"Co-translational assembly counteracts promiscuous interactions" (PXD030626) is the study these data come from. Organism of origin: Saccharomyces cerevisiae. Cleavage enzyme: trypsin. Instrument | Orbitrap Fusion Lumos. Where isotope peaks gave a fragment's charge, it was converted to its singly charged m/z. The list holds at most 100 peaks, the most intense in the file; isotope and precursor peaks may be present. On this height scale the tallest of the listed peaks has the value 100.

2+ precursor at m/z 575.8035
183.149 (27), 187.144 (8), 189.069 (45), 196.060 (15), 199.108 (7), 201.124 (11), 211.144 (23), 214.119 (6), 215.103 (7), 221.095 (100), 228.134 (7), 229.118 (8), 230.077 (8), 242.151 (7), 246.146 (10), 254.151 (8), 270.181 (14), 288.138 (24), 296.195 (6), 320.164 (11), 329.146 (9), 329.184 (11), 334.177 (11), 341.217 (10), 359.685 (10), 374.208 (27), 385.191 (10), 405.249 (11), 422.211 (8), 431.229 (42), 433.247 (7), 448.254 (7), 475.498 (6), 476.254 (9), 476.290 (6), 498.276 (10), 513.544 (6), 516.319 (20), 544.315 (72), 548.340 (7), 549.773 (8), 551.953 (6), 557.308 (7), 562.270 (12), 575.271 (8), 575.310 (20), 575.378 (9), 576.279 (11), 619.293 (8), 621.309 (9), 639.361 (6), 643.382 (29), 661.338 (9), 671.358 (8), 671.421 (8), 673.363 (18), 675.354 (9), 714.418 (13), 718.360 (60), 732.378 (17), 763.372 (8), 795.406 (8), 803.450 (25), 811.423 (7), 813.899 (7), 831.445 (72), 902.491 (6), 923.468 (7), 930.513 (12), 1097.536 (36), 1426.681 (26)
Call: MGVPIYGIVAM (prob. 99%)
Modified residues: none
Monoisotopic mass: 1149.5926 Da
Precursor mass error: -0.2 ppm
Protein: Fatty acid synthase subunit alpha (FAS2, P19097)
Precursor neutral mass: 1149.592 Da
Peptide ends: one end was not made by the enzyme
Peak labels: 189.069: b2 | 221.095: y2 | 254.151: internal-GVP | 270.181: internal-GIV | 288.138: b3 | 320.164: y3 | 334.177: internal-IYG | 341.217: internal-GIVA | 374.208: internal-PIY | 385.191: b4 | 431.229: internal-PIYG | 433.247: y4 | 498.276: b5 | 544.315: internal-PIYGI | 643.382: internal-PIYGIV | 661.338: b6 | 718.360: b7 | 803.450: a8 | 831.445: b8 | 930.513: b9